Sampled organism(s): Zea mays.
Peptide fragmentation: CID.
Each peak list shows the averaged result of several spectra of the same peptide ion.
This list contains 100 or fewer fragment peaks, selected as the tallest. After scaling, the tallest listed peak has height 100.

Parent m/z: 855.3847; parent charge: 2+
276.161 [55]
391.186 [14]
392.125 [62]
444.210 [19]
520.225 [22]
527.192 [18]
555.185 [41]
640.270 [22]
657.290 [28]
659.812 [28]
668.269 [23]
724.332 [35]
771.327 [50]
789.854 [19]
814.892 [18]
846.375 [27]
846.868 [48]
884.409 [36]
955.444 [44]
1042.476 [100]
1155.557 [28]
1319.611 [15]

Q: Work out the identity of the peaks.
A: 1042.476 (y9), 392.125 (b3), 276.161 (y2), 771.327 (y6), 846.868 (prec-H2O++ isotope), 955.444 (y8), 555.185 (b4), 884.409 (y7), 724.332 (y12++), 1155.557 (y10), 659.812 (y11++), 657.290 (y5), 846.375 (prec-H2O++), 668.269 (b5), 640.270 (a5), 520.225 (y4), 789.854 (y13++), 527.192 (a4), 391.186 (y3)

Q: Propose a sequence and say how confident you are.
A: MMEYLSALNHEDTR (0.99)